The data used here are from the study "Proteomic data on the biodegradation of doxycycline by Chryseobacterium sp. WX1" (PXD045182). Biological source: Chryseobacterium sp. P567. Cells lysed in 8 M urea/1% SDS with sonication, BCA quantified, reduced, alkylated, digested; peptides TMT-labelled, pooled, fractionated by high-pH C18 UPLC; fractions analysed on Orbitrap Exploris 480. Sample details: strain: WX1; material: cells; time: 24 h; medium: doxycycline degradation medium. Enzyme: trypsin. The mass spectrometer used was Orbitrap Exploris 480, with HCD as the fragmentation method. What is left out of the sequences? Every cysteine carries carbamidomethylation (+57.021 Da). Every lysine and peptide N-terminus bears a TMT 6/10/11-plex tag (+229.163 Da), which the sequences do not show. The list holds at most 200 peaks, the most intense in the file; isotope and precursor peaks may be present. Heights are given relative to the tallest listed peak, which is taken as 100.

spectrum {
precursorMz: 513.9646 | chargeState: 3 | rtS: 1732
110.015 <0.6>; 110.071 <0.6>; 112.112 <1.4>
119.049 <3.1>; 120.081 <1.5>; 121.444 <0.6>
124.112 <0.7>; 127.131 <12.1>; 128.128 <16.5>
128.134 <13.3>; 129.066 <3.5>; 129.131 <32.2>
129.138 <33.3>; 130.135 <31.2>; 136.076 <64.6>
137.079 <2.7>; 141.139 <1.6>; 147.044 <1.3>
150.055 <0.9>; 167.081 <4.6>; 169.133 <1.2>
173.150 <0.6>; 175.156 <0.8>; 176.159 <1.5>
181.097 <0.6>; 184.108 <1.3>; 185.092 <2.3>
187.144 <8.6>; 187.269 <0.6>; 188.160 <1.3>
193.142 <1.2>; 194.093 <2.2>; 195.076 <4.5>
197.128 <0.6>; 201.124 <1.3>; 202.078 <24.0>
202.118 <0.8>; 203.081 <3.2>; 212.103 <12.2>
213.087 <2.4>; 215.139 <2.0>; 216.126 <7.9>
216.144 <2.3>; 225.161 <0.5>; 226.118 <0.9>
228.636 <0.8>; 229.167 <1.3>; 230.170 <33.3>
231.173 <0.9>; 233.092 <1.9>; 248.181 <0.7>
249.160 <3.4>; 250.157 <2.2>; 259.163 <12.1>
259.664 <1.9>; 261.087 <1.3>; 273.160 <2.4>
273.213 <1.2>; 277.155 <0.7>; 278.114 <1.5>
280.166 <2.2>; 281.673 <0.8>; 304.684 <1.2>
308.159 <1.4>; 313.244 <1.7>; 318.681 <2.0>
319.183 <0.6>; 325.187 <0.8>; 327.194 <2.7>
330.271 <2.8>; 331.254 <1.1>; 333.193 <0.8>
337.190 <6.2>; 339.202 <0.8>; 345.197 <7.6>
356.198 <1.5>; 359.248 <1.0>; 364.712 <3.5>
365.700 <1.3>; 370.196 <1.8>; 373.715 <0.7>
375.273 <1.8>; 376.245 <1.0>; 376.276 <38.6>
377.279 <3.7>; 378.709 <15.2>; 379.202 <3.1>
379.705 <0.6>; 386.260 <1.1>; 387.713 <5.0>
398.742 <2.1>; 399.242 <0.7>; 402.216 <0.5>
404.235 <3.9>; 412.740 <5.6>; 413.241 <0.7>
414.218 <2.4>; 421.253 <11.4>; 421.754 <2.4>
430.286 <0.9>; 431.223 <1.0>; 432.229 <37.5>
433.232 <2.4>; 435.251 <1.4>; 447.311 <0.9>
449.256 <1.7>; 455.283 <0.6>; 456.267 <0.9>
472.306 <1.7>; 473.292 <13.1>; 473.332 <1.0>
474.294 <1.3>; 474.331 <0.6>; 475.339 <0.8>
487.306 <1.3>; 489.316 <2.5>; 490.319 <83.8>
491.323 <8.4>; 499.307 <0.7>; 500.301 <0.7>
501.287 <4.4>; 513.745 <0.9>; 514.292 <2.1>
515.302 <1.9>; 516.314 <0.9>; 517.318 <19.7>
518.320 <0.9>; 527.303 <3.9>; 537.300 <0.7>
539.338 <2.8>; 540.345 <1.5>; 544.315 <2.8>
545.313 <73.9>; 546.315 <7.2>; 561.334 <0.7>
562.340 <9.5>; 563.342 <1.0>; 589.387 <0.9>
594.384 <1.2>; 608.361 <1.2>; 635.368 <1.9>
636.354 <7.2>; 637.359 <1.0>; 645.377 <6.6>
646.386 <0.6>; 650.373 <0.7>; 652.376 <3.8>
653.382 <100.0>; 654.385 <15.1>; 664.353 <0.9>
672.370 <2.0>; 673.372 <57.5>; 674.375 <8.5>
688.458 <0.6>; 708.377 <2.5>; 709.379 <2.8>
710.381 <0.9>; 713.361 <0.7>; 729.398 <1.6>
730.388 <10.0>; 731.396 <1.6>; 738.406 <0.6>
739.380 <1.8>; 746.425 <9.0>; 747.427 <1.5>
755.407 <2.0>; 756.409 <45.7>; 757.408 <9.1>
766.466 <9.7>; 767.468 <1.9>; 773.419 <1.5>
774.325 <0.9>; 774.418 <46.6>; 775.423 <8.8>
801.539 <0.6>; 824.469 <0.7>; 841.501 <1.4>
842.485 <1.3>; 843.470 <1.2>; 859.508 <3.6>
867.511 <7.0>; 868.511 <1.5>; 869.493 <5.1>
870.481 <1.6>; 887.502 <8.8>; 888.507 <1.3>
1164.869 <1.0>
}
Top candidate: DSIQTLYNK (confidence 0.99)
Modifications: only the fixed ones
Elemental formula: C63[13C]8H116N14[15N]2O21
Error: +0.6 ppm
Share of listed intensity explained: 77%
Order not shown by the fragments: none
Peak assignments:
mz,ion
376.276,y1
490.319,y2
653.382,y3
327.194,y3^2
766.466,y4
867.511,y5
345.197,b1
432.229,b2
545.313,b3
673.372,b4
774.418,b5
887.502,b6
359.248,y1-NH3
472.306,y2-H2O
473.292,y2-NH3
635.368,y3-H2O
636.354,y3-NH3
318.681,y3-NH3^2
414.218,b2-H2O
527.303,b3-H2O
756.409,b5-H2O
869.493,b6-H2O
870.481,b6-NH3
404.235,a2
517.318,a3
645.377,a4
746.425,a5
859.508,a6
187.144,int. TL-CO
197.128,int. TL-H2O
201.124,int. SI
215.139,int. TL
249.160,int. LY-CO
277.155,int. LY
278.114,int. YN
136.076,Imm-Y
230.170,whole tag
127.131,tag reporter
128.128,tag reporter
128.134,tag reporter
129.131,tag reporter
129.138,tag reporter
130.135,tag reporter
137.079,Imm-Y 13C
231.173,whole tag 13C
319.183,y3-NH3^2 13C
377.279,y1 13C
433.232,b2 13C
474.294,y2-NH3 13C
491.323,y2 13C
518.320,a3 13C
546.315,b3 13C
637.359,y3-NH3 13C
654.385,y3 13C
674.375,b4 13C
747.427,a5 13C
757.408,b5-H2O 13C
767.468,y4 13C
775.423,b5 13C
868.511,y5 13C
888.507,b6 13C